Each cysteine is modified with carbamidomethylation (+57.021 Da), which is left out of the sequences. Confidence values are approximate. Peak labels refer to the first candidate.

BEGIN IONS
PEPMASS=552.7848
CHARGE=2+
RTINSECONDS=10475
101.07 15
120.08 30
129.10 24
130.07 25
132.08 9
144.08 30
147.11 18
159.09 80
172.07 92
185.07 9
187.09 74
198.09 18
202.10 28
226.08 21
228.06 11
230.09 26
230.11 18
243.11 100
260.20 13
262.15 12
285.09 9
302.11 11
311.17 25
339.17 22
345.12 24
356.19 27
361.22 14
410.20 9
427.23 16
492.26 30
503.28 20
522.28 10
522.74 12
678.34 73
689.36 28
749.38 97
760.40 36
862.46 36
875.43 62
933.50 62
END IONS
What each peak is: imm. Q 101.07 | a1 144.08 | imm. W 159.09 | b1 172.07 | b2-NH3 226.08 | b2 243.11 | y2 262.15 | b3-NH3 339.17 | b3 356.19 | y3 361.22 | b4-NH3 410.20 | b4 427.23 | y4 492.26 | y5 678.34 | y6 749.38 | y7 862.46 | y8 933.50
First choice: (+43.01)-QALAWMVSR
Est. probability: 0.99
Modifications: carbamylation on the N-terminus | Elemental formula: C48H77N15O13S | Calculated monoisotopic mass: 1103.5546 Da | Error: +0.4 ppm | Intensity explained: 58% | Bond coverage: 7 of 8 | Organism: Homo sapiens | Neutral mass: 1103.555 Da | Residues whose order the peaks leave open: S8-R9

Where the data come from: Origin (species): Homo sapiens. Experimental condition: material: cells; strain: 143B.TK- and its rho0 derivative (mixed); method: SILAC labelling, Q Exactive; silac mix: rho0 cells versus parental 143B.TK- cells. The peptides result from digestion with trypsin. MS2 fragmentation method: HCD.